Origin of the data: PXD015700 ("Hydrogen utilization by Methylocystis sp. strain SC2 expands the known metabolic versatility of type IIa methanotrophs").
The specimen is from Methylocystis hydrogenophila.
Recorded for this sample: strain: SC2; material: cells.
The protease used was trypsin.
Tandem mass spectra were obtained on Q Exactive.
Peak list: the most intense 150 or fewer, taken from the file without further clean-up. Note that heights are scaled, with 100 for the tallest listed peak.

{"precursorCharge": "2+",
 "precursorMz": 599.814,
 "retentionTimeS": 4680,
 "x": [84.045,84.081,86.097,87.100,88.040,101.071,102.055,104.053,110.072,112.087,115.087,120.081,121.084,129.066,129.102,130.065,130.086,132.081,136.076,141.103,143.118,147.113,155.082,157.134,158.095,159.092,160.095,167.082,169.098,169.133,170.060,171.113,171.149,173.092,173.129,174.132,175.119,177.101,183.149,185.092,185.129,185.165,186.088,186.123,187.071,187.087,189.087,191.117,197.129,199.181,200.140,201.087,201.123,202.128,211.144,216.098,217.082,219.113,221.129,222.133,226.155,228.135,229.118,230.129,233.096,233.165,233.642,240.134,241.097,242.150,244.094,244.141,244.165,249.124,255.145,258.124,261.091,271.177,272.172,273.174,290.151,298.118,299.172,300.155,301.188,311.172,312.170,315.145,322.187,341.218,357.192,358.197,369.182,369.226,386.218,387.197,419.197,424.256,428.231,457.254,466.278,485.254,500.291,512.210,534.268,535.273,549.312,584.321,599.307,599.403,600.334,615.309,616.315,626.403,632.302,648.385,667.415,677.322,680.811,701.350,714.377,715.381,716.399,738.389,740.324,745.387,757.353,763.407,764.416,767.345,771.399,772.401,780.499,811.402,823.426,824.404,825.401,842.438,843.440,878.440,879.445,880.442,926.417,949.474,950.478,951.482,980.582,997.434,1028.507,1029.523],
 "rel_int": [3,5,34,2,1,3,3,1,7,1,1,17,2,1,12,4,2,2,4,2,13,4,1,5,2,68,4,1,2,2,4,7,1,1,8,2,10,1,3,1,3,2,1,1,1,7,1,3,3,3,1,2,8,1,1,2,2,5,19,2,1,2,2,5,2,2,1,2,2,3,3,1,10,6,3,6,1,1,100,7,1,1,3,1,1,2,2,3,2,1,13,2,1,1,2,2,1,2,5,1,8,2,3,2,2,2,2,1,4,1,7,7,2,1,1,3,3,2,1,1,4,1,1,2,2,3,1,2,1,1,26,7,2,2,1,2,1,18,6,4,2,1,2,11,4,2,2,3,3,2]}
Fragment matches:
  175.119 y1
  272.172 y2
  387.197 y3
  615.309 y5
  714.377 y6
  771.399 y7
  842.438 y8
  1028.507 y9
  171.113 b2
  357.192 b3
  428.231 b4
  485.254 b5
  584.321 b6
  158.095 y1-NH3
  255.145 y2-NH3
  143.118 a2
  457.254 a5
  101.071 AG-CO internal
  129.066 AG internal
  201.123 DI-CO internal
  228.135 AGV internal
  229.118 DI internal
  230.129 WA-CO internal
  258.124 WA internal
  315.145 WAG internal
  86.097 immonium L/I
  88.040 immonium D
  112.087 immonium R-NH3
  159.092 immonium W
  87.100 immonium L/I isotope
  160.095 immonium W isotope
  202.128 DI-CO internal isotope
  273.174 y2 isotope
  358.197 b3 isotope
  616.315 y5 isotope
  715.381 y6 isotope
  772.401 y7 isotope
  843.440 y8 isotope
Top hit: GLWAGVDIDPR
Reliability: firm
PTMs: none | Chemical formula: C54H83N15O16 | Protein: ornithine aminotransferase (rocD, A0ABX6EFV4) | Precursor neutral mass: 1197.613 Da | Residues the ladder does not order: G1-L2, D7-I8